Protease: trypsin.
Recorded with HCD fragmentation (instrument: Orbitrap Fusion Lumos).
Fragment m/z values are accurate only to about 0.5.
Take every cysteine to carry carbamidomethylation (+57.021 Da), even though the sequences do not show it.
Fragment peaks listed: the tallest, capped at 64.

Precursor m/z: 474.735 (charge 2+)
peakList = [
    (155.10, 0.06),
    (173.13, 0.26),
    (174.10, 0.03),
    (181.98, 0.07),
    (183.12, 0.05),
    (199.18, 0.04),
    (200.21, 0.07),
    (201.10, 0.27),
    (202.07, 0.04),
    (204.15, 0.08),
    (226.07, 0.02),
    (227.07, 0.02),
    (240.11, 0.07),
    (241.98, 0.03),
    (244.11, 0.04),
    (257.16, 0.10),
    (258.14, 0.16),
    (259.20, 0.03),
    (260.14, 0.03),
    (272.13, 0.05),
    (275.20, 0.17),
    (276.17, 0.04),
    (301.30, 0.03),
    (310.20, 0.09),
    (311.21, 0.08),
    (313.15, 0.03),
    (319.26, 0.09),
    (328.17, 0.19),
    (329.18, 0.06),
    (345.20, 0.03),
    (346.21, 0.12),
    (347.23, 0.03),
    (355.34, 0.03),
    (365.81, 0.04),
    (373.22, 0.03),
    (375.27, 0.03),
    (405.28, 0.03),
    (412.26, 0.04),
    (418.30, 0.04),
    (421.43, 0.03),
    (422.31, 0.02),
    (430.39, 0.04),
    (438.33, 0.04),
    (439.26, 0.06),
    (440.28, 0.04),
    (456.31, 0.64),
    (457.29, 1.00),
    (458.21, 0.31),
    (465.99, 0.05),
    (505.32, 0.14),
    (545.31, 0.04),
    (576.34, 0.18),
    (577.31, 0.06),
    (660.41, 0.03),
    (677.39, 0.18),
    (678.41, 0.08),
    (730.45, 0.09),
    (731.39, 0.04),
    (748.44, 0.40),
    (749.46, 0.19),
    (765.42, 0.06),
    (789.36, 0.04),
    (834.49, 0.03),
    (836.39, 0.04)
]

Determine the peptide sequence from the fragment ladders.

A neutral mass of 947.455 Da follows from the precursor at m/z 474.735 with charge 2+.

Here is the y series, read from the C-terminus and starting from water plus a proton (19.018):
y2 204.15: +185.13 = a mass that would fit A + N, or G + K/Q
y3 319.26: +115.11 = D
y4 418.30: +99.04 = V
y5 505.32: +87.02 = S
y6 576.34: +71.02 = A
y7 677.39: +101.05 = T
y8 748.44: +71.05 = A
Gap from the last y ion to MH+: 200.02 = a mass that would fit A + E, or L/I + S, or T + V

b ions in order from the N-terminus, measured from a proton (1.007):
b2 201.10: +200.09 = a mass that would fit A + E, or L/I + S, or T + V
b3 272.13: +71.03 = A
b4 373.22: +101.09 = T

So far the sequence reads [200.09]ATASVD[185.13], with masses in place of the unread parts.

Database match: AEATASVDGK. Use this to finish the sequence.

AE accounts for the 200.09 gap (calc. 200.080).
GK accounts for the 185.13 gap (calc. 185.116).
Peptide mass: 947.456 Da (calculated).

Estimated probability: 0.99
Ions assigned: {"y8": 748.44, "b2": 201.10, "a2": 173.13, "y8+i": 749.46, "y6": 576.34, "y7": 677.39, "y5": 505.32, "y3": 319.26, "y8-H2O": 730.45, "y7+i": 678.41, "y2": 204.15, "y6+i": 577.31, "b3": 272.13, "y4": 418.30, "y7-NH3": 660.41, "a4": 345.20, "b4": 373.22}